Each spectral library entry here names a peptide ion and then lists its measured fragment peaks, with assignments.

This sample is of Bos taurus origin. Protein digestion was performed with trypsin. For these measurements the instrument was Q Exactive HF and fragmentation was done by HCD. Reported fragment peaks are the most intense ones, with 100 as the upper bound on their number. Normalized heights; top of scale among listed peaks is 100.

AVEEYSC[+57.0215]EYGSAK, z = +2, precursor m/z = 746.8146
ion 110.07: 35
ion 129.10: 17 = y1-H2O
ion 130.09: 7 = y1-NH3
ion 136.08: 22 = imm Y
ion 143.12: 90 = a2
ion 147.11: 17 = y1
ion 156.08: 4
ion 171.08: 9
ion 171.11: 78 = b2
ion 175.12: 19
ion 187.07: 6
ion 195.08: 5
ion 201.09: 4
ion 201.12: 11 = y2-NH3
ion 204.13: 11
ion 213.09: 7
ion 217.08: 5
ion 217.14: 14
ion 218.15: 10 = y2
ion 223.11: 4
ion 226.12: 4
ion 227.48: 4
ion 229.12: 9
ion 231.10: 17 = EE-CO internal
ion 239.12: 4
ion 240.13: 15
ion 241.08: 13 = EE-H2O internal
ion 242.11: 5
ion 248.07: 4 = SC[+57.0215] internal
ion 249.10: 5
ion 257.14: 5
ion 258.15: 5
ion 259.09: 36 = EE internal
ion 261.16: 4
ion 267.11: 20
ion 285.13: 20
ion 286.10: 4
ion 288.20: 6
ion 290.08: 4 = C[+57.0215]E internal
ion 294.18: 19
ion 300.16: 24 = b3
ion 303.20: 9
ion 305.18: 10 = y3
ion 358.16: 5
ion 362.20: 33 = y4
ion 368.19: 5
ion 377.11: 8 = SC[+57.0215]E internal
ion 383.19: 5
ion 386.20: 5
ion 401.20: 5
ion 404.15: 8 = EEY-H2O internal
ion 414.18: 7
ion 422.15: 4 = EEY internal
ion 425.18: 49
ion 429.19: 11
ion 431.24: 43
ion 435.16: 4
ion 443.25: 9
ion 444.25: 12
ion 453.17: 100
ion 454.17: 13
ion 473.27: 4
ion 490.27: 9
ion 491.18: 4
ion 525.26: 38 = y5
ion 532.72: 4 = y9^2
ion 540.18: 7 = EYSC[+57.0215] internal
ion 542.28: 7
ion 545.33: 4
ion 546.33: 4
ion 555.22: 5
ion 560.28: 25
ion 572.24: 62
ion 600.24: 84
ion 600.35: 4
ion 618.25: 18
ion 636.30: 4 = y6-H2O
ion 654.31: 28 = y6
ion 674.38: 6
ion 711.32: 8
ion 728.33: 26
ion 738.39: 7
ion 795.44: 14
ion 796.45: 5
ion 814.34: 40 = y7
ion 852.46: 4
ion 883.36: 6 = y8-H2O
ion 901.37: 87 = y8
ion 920.44: 6
ion 993.54: 5
ion 1046.43: 5 = y9-H2O
ion 1064.43: 76 = y9
ion 1108.57: 10
ion 1175.48: 9
ion 1176.46: 5
ion 1193.47: 36 = y10
ion 1236.62: 7
ion 1247.50: 6
ion 1304.51: 16 = y11-H2O
ion 1322.52: 43 = y11
P(correct): 0.99

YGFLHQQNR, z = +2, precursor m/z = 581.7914
ion 110.07: 31 = imm H
ion 112.09: 3 = imm R-NH3
ion 115.09: 3
ion 120.07: 3
ion 120.08: 68 = imm F
ion 129.10: 20
ion 130.09: 4
ion 136.08: 26 = imm Y
ion 147.11: 10
ion 158.09: 4 = y1-NH3
ion 159.08: 3
ion 159.09: 4
ion 166.06: 3
ion 169.06: 4
ion 169.13: 5
ion 173.13: 9
ion 175.12: 24 = y1
ion 177.10: 6 = GF-CO internal
ion 181.06: 3
ion 183.15: 3
ion 185.16: 7
ion 186.09: 8
ion 187.14: 7
ion 193.10: 5 = a2
ion 197.13: 4
ion 199.18: 4
ion 201.12: 9
ion 205.10: 4 = GF internal
ion 207.11: 4
ion 213.09: 3
ion 213.16: 4
ion 215.14: 10
ion 216.10: 4
ion 221.09: 25 = b2
ion 223.16: 3
ion 226.12: 3
ion 227.49: 4
ion 232.14: 5
ion 233.17: 6
ion 240.10: 4
ion 244.16: 7
ion 251.15: 8 = LH internal
ion 258.11: 3
ion 266.12: 7 = HQ internal
ion 272.13: 3 = y2-NH3
ion 289.16: 9 = y2
ion 294.18: 3
ion 323.14: 6
ion 324.15: 5
ion 337.19: 7
ion 338.18: 3
ion 341.67: 45 = y5^2
ion 350.19: 5
ion 357.25: 5
ion 365.18: 5
ion 368.16: 25 = b3
ion 389.70: 4 = y6-NH3^2
ion 398.21: 22 = y6^2
ion 414.24: 10
ion 417.22: 18 = y3
ion 422.20: 8
ion 460.19: 3
ion 471.75: 11 = y7^2
ion 488.32: 3
ion 491.75: 4
ion 500.26: 27 = y8^2
ion 506.24: 3
ion 513.31: 5
ion 527.27: 5 = y4-H2O
ion 528.25: 10 = y4-NH3
ion 545.28: 68 = y4
ion 563.29: 4
ion 572.79: 4
ion 573.28: 16 = precursor-NH3^2
ion 587.39: 4
ion 590.31: 10 = a5
ion 618.30: 9 = b5
ion 630.32: 16
ion 635.32: 3
ion 665.31: 12 = y5-NH3
ion 682.33: 100 = y5
ion 682.49: 3
ion 732.40: 5
ion 736.37: 3
ion 746.37: 3
ion 749.37: 5
ion 764.38: 5
ion 766.36: 6
ion 787.51: 5
ion 795.42: 40 = y6
ion 800.42: 8
ion 805.41: 3
ion 829.39: 5
ion 902.53: 18
ion 905.46: 3
ion 907.48: 3
ion 942.49: 11 = y7
ion 959.50: 3
ion 976.46: 7
ion 999.50: 14 = y8
P(correct): 0.99

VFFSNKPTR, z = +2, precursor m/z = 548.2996
ion 110.07: 9
ion 115.09: 4
ion 120.08: 94 = imm F
ion 129.10: 23
ion 130.09: 7
ion 133.04: 6
ion 136.08: 18
ion 143.12: 19
ion 147.11: 14
ion 155.08: 4
ion 158.09: 5 = y1-NH3
ion 159.09: 5
ion 171.08: 6
ion 171.11: 11
ion 173.13: 5
ion 175.12: 39 = y1
ion 177.10: 6
ion 185.16: 38
ion 187.14: 4
ion 189.09: 4
ion 199.07: 4
ion 199.18: 4
ion 201.12: 7
ion 205.10: 7
ion 213.16: 22
ion 215.14: 8
ion 217.08: 6
ion 218.15: 4
ion 219.15: 62 = a2
ion 226.12: 10
ion 227.49: 6
ion 230.08: 9
ion 233.09: 4
ion 235.11: 5
ion 247.14: 32 = b2
ion 251.10: 5
ion 260.14: 7
ion 267.15: 11 = FF-CO internal
ion 271.18: 5
ion 274.12: 3
ion 288.14: 4
ion 288.20: 7
ion 289.13: 4
ion 295.14: 6 = FF internal
ion 305.16: 7
ion 307.14: 16
ion 308.18: 4 = y5^2
ion 311.17: 4
ion 312.17: 4
ion 314.21: 3
ion 331.14: 6
ion 341.22: 4
ion 351.70: 13 = y6^2
ion 356.19: 5 = y3-NH3
ion 373.22: 26 = y3
ion 378.18: 11
ion 402.20: 6 = b7-NH3^2
ion 416.23: 10 = y7-H2O^2
ion 420.22: 4
ion 425.23: 28 = y7^2
ion 432.21: 8
ion 466.21: 9
ion 473.27: 12
ion 484.18: 4
ion 490.26: 4 = y8-NH3^2
ion 498.77: 26 = y8^2
ion 501.31: 10 = y4
ion 531.25: 15
ion 538.27: 3
ion 539.79: 4 = precursor-NH3^2
ion 595.25: 16
ion 598.32: 4 = y5-NH3
ion 615.36: 17 = y5
ion 620.32: 4
ion 668.35: 6
ion 669.35: 6
ion 685.36: 8 = y6-NH3
ion 687.35: 4
ion 688.35: 5
ion 702.39: 65 = y6
ion 717.33: 10
ion 733.36: 4
ion 740.38: 6
ion 747.38: 4
ion 751.36: 5
ion 752.36: 5
ion 781.33: 6
ion 811.42: 6
ion 818.38: 27
ion 820.40: 4
ion 832.43: 12 = y7-NH3
ion 833.42: 3
ion 849.46: 100 = y7
ion 852.46: 5
ion 881.47: 4
ion 882.44: 13
ion 883.36: 7
ion 925.44: 8
ion 947.51: 4
ion 996.52: 18 = y8
P(correct): 0.99

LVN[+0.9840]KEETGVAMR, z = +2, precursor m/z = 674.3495
ion 110.07: 16
ion 129.10: 34
ion 130.09: 5
ion 147.11: 16
ion 155.08: 4
ion 157.11: 6 = y1-H2O
ion 159.08: 5
ion 171.08: 6
ion 173.13: 7
ion 175.12: 28 = y1
ion 185.16: 34 = a2
ion 187.07: 6
ion 195.11: 5
ion 199.18: 28
ion 213.16: 10 = b2
ion 217.08: 6
ion 226.12: 16
ion 227.17: 12
ion 227.48: 14
ion 232.14: 5
ion 237.13: 9
ion 239.12: 5
ion 240.10: 10
ion 240.13: 5
ion 242.15: 9
ion 242.19: 6
ion 244.09: 8
ion 244.13: 16
ion 244.17: 6
ion 254.16: 21
ion 257.12: 6
ion 260.20: 9
ion 304.16: 5
ion 320.17: 10
ion 327.13: 8
ion 328.18: 5 = b3
ion 333.21: 5
ion 348.17: 51
ion 355.23: 5
ion 373.17: 5 = N[+0.9840]KE internal
ion 375.22: 4
ion 377.19: 6 = y3
ion 414.20: 6
ion 434.26: 6
ion 448.24: 5
ion 481.29: 4
ion 509.28: 15
ion 509.76: 5
ion 510.27: 11
ion 510.76: 9 = y9^2
ion 518.26: 50
ion 527.29: 30
ion 528.22: 4
ion 533.28: 8 = y5
ion 535.30: 7
ion 543.77: 5
ion 552.29: 17
ion 555.78: 6
ion 560.24: 9
ion 567.30: 4
ion 568.27: 19 = y10^2
ion 585.32: 7 = b5
ion 609.30: 5 = y11-NH3^2
ion 615.31: 11
ion 617.25: 9
ion 617.81: 11 = y11^2
ion 634.34: 24 = y6
ion 636.36: 13
ion 644.33: 4
ion 646.29: 13
ion 656.35: 42
ion 657.33: 100
ion 660.33: 6
ion 665.33: 11 = precursor-H2O^2
ion 668.33: 6
ion 737.40: 17
ion 761.38: 10
ion 763.38: 36 = y7
ion 772.37: 4
ion 843.43: 6
ion 848.43: 8
ion 865.46: 18
ion 874.41: 6 = y8-H2O
ion 890.42: 17
ion 891.41: 6
ion 892.42: 56 = y8
ion 917.45: 4
ion 976.49: 13
ion 993.52: 18
ion 1013.50: 8
ion 1014.49: 7
ion 1018.51: 10
ion 1020.51: 17 = y9
ion 1087.52: 5
ion 1090.52: 5
ion 1091.50: 4
ion 1104.54: 11
ion 1121.57: 10
ion 1131.58: 5
ion 1135.54: 42 = y10
P(correct): 0.99